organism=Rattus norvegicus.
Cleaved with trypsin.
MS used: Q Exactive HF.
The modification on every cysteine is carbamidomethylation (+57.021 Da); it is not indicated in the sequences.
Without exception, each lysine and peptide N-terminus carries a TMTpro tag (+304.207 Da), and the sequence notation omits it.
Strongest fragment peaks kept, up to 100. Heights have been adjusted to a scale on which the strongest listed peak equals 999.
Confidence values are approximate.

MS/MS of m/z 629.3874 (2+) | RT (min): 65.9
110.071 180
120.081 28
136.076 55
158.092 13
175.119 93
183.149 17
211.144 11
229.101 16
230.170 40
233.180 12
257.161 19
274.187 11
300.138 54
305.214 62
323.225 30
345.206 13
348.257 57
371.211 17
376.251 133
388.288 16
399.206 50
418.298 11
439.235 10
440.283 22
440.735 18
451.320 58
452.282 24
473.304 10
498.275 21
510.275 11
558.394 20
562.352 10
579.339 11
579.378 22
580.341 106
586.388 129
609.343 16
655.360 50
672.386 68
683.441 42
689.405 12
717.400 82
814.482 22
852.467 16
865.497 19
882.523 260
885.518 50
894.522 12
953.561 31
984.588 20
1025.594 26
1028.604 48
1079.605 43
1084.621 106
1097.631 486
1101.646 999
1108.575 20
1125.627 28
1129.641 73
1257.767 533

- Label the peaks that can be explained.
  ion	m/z
y1	175.12
y2	274.19
y6	672.39
y8	882.52
b1	376.25
b2	473.30
b3	586.39
b4	683.44
b5	814.48
b6	885.52
b7	984.59
y1-NH3	158.09
y2-NH3	257.16
y6-NH3	655.36
y8-NH3	865.50
a1	348.26
a3	558.39
p	1257.77
internal PMA	300.14
internal PMAV	399.21
internal PIPM	439.24
internal PMAVV	498.28
internal PIPMA	510.28
internal PIPMAV	609.34
tag ion	305.21

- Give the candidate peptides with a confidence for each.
  * APIPMAVVR (99%)